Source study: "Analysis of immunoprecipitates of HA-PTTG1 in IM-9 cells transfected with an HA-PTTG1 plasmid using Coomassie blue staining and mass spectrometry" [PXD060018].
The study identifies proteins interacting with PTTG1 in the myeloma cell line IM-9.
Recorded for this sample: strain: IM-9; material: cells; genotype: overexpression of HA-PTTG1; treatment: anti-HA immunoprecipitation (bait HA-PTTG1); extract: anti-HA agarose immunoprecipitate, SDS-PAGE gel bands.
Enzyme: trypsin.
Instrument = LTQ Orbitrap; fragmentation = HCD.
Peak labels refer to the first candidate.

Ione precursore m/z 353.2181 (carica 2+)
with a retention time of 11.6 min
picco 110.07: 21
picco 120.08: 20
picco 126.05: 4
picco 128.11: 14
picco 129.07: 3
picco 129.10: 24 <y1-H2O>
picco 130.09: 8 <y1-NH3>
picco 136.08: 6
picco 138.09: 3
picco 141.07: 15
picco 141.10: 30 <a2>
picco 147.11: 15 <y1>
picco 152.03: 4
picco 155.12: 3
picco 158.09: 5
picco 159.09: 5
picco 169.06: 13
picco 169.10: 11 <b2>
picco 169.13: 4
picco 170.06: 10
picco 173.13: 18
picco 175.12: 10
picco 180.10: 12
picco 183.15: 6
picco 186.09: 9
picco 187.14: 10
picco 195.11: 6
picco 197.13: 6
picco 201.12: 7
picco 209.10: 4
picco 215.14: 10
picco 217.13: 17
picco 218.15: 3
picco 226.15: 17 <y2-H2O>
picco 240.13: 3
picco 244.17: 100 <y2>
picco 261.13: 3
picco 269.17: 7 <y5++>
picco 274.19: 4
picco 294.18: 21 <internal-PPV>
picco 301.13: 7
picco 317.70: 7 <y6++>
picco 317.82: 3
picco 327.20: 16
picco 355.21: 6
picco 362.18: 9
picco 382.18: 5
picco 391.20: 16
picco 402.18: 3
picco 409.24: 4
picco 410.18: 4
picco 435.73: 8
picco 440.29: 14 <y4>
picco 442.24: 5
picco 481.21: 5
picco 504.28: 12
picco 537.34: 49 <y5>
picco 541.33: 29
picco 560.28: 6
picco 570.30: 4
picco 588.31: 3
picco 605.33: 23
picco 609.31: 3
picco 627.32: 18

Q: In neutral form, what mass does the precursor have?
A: The neutral mass is 704.422 Da, from (m/z − 1.00728) × 2.

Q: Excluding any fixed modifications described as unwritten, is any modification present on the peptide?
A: None to report.

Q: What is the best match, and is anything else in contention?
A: {"APPPVPK": "probable"}